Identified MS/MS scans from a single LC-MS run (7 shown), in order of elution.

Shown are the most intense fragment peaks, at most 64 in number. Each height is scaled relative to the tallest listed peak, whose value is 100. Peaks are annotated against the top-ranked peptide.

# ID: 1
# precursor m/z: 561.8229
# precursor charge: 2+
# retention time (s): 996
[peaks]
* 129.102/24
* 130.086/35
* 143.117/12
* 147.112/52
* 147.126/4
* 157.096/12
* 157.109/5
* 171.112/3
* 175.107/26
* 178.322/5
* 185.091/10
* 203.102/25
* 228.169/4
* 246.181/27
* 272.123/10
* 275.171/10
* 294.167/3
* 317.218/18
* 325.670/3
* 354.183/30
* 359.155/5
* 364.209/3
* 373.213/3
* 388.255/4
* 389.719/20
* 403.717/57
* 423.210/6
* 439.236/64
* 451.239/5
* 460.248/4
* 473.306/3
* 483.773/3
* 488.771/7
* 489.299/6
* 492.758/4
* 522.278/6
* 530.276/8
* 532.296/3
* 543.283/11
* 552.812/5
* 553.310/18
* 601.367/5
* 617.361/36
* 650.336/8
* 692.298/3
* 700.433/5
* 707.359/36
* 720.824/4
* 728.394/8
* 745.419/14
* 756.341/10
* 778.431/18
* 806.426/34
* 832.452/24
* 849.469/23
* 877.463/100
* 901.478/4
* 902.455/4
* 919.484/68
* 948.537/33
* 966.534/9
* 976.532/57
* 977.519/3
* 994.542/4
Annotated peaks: 147.112 y1 | 246.181 y2 | 317.218 y3 | 473.306 y5 | 601.367 y7 | 700.433 y8 | 966.534 y10 | 483.773 y10(2+) | 294.167 b2 | 423.210 b3 | 522.278 b4 | 650.336 b6 | 325.670 b6(2+) | 707.359 b7 | 354.183 b7(2+) | 806.426 b8 | 403.717 b8(2+) | 877.463 b9 | 439.236 b9(2+) | 976.532 b10 | 488.771 b10(2+) | 129.102 y1-18 | 130.086 y1-17 | 228.169 y2-18 | 778.431 a8 | 849.469 a9 | 948.537 a10 | 552.812 prec-18(2+) | 553.310 prec-17(2+) | 143.117 internal VA-28 | 157.096 internal VG | 171.112 internal VA
Ranking:
1) RHEVGAGVAVK (confidence 0.99)
Mods: none
Error: +0.6 ppm
Cleavages seen: 9 of 10
Residues the ladder does not order: G5-A6

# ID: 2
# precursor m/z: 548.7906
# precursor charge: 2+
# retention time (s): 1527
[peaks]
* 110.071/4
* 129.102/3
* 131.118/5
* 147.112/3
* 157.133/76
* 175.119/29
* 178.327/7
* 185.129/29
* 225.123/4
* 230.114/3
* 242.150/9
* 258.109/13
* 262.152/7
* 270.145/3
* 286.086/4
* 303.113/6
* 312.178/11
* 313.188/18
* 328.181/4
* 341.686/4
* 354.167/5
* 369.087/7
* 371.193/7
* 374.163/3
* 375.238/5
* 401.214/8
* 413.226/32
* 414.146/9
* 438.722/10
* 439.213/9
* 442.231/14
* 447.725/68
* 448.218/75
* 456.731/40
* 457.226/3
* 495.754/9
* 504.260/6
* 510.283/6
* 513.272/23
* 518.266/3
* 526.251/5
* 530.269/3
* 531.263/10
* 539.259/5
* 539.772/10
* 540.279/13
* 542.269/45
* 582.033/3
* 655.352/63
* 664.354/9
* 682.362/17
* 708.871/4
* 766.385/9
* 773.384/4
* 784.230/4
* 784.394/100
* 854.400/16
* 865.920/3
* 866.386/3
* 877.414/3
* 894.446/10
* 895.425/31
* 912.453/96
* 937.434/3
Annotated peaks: 175.119 y1 | 312.178 y2 | 413.226 y3 | 542.269 y4 | 655.352 y5 | 328.181 y5(2+) | 784.394 y6 | 912.453 y7 | 456.731 y7(2+) | 513.272 y8(2+) | 185.129 b2 | 313.188 b3 | 442.231 b4 | 766.385 y6-18 | 894.446 y7-18 | 895.425 y7-17 | 447.725 y7-18(2+) | 448.218 y7-17(2+) | 157.133 a2 | 540.279 prec-17(2+) | 230.114 internal QE-28 | 242.150 internal LQ | 258.109 internal QE | 371.193 internal LQE | 110.071 imm(H)
Ranking:
1) ALQELETHR (confidence 0.99)
Mods: none
Error: -0.6 ppm
Cleavages seen: 8 of 8
Residues the ladder does not order: none

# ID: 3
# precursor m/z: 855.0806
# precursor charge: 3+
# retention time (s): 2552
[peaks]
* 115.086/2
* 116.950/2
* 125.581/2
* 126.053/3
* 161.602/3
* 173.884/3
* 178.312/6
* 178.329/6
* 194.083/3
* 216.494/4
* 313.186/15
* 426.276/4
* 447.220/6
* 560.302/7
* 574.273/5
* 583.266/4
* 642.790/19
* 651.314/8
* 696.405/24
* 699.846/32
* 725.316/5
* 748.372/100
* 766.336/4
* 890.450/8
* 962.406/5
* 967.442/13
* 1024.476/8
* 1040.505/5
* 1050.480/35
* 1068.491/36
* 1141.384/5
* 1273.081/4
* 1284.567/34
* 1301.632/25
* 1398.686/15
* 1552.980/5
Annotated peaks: 447.220 y4 | 560.302 y5 | 890.450 y9 | 1301.632 y13 | 651.314 y13(2+) | 1398.686 y14 | 699.846 y14(2+) | 748.372 y15(2+) | 725.316 b8 | 967.442 b10 | 1068.491 b11 | 583.266 b12(2+) | 1050.480 b11-18 | 574.273 b12-18(2+) | 115.086 a2
Ranking:
1) AAAASTHDEITPPPADQSGSVIGNEK (confidence 0.90)
Mods: none
Error: +0.1 ppm
Cleavages seen: 8 of 25
Residues the ladder does not order: A1-D8, E9-I10, P14-Q17, S18-V21, G23-K26

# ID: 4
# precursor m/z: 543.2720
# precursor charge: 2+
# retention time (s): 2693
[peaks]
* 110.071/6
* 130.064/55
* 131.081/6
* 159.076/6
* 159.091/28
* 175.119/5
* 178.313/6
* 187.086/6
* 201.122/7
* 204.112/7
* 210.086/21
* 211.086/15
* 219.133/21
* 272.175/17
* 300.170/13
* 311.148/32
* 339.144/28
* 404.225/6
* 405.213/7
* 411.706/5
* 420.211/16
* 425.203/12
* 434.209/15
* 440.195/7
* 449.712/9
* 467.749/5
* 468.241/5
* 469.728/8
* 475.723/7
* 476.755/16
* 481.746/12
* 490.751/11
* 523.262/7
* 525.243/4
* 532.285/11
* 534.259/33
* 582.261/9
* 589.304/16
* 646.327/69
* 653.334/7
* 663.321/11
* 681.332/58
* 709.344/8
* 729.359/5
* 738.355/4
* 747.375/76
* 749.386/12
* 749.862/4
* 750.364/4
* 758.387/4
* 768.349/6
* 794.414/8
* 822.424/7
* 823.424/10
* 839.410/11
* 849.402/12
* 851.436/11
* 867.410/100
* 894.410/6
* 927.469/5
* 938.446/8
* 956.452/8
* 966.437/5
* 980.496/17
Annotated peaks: 219.133 y2 | 405.213 y3 | 927.469 y9 | 159.076 b2 | 582.261 b7 | 681.332 b8 | 867.410 b9 | 434.209 b9(2+) | 980.496 b10 | 490.751 b10(2+) | 201.122 y2-18 | 663.321 b8-18 | 849.402 b9-18 | 425.203 b9-18(2+) | 481.746 b10-18(2+) | 131.081 a2 | 653.334 a8 | 839.410 a9 | 110.071 imm(H) | 159.091 imm(W)
Ranking:
1) GTGASHAVWLS (confidence 0.99)
Mods: none
Error: -0.7 ppm
Cleavages seen: 5 of 10
Residues the ladder does not order: G1-T2, G3-A7

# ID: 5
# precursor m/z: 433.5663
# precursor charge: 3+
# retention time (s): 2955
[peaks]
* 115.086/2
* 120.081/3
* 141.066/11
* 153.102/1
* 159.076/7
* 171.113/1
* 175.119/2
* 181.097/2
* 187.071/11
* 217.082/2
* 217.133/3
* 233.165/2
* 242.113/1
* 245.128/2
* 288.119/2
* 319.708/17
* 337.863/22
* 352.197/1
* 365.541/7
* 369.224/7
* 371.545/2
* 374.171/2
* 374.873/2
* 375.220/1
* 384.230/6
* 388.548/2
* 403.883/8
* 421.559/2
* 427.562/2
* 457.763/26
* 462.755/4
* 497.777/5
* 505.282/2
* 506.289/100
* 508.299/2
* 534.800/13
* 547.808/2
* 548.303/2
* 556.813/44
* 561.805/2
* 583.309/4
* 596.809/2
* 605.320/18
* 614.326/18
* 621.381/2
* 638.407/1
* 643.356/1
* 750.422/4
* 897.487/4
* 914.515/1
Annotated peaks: 175.119 y1 | 369.224 y3 | 638.407 y5 | 319.708 y5(2+) | 384.230 y6(2+) | 914.515 y7 | 457.763 y7(2+) | 506.289 y8(2+) | 337.863 y8(3+) | 556.813 y9(2+) | 371.545 y9(3+) | 614.326 y10(2+) | 187.071 b2 | 288.119 b3 | 352.197 y3-17 | 508.299 y4-17 | 621.381 y5-17 | 750.422 y6-17 | 375.220 y6-18(2+) | 897.487 y7-17 | 497.777 y8-17(2+) | 547.808 y9-18(2+) | 548.303 y9-17(2+) | 605.320 y10-18(2+) | 159.076 a2 | 427.562 prec-18(3+) | 217.082 internal DT | 217.133 internal PF-28 | 245.128 internal PF | 374.171 internal PFE | 643.356 internal PFEIR | 120.081 imm(F)
Ranking:
1) ADTPFEIRPPR (confidence 0.99)
Mods: none
Error: -0.6 ppm
Cleavages seen: 8 of 10
Residues the ladder does not order: I7-R8

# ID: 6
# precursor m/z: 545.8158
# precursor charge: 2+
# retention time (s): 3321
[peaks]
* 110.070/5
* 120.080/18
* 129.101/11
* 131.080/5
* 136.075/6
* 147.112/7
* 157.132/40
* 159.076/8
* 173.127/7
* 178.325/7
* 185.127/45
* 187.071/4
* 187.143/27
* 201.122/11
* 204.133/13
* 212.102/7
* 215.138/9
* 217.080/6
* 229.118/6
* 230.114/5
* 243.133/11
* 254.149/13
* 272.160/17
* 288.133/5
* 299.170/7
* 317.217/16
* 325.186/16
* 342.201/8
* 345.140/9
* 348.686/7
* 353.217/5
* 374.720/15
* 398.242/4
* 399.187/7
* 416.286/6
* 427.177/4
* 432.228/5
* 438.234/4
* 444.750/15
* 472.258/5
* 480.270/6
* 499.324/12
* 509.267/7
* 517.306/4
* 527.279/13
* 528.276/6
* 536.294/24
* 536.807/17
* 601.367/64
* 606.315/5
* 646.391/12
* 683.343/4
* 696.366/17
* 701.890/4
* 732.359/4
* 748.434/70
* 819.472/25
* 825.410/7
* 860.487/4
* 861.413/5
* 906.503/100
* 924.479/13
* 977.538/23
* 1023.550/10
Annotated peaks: 147.112 y1 | 204.133 y2 | 317.217 y3 | 416.286 y4 | 601.367 y7 | 748.434 y8 | 374.720 y8(2+) | 819.472 y9 | 906.503 y10 | 977.538 y11 | 185.127 b2 | 272.160 b3 | 129.101 y1-18 | 444.750 y10-18(2+) | 480.270 y11-18(2+) | 254.149 b3-18 | 325.186 b4-18 | 472.258 b5-18 | 157.132 a2 | 536.807 prec-18(2+) | 131.080 internal AS-28 | 159.076 internal AS | 212.102 internal ASA-18 | 230.114 internal ASA | 120.080 imm(F)
Ranking:
1) LASAFGGAVLGK (confidence 0.99)
Mods: none
Error: -1.1 ppm
Cleavages seen: 9 of 11
Residues the ladder does not order: G6-A8

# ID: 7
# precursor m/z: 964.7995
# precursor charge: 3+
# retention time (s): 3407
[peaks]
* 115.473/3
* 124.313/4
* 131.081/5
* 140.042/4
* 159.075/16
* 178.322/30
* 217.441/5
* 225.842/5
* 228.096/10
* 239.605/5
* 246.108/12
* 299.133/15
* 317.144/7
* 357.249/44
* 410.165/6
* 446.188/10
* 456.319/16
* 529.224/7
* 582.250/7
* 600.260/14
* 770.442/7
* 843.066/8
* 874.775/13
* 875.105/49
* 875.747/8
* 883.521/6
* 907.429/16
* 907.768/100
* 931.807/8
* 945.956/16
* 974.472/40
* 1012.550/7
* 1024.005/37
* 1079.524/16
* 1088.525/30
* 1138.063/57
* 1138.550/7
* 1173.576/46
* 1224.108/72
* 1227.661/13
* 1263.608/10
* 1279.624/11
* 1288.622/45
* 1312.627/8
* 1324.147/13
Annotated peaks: 357.249 y3 | 456.319 y4 | 770.442 y7 | 883.521 y8 | 1227.661 y11 | 945.956 y17(2+) | 974.472 y18(2+) | 1024.005 y19(2+) | 1088.525 y20(2+) | 1138.063 y21(2+) | 1173.576 y22(2+) | 1224.108 y23(2+) | 1288.622 y24(2+) | 1324.147 y25(2+) | 159.075 b2 | 246.108 b3 | 317.144 b4 | 446.188 b5 | 1079.524 y20-18(2+) | 1279.624 y24-18(2+) | 228.096 b3-18 | 299.133 b4-18 | 529.224 b6-18 | 600.260 b7-18 | 131.081 a2
Ranking:
1) TGSAETAVEVGPHDQADSQELAQDVPLK (confidence 0.99)
Mods: none
Error: -0.6 ppm
Cleavages seen: 15 of 27
Residues the ladder does not order: T1-G2, P12-D17, S18-E20, A22-D24, P26-K28

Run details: The study's record names Yarrowia lipolytica and Rhodotorula toruloides. Recorded for this sample: strain: IFO0880; material: cells; method: label-free data-dependent acquisition, Orbitrap Fusion Lumos. Proteins were cut into peptides with trypsin. Acquired with HCD fragmentation.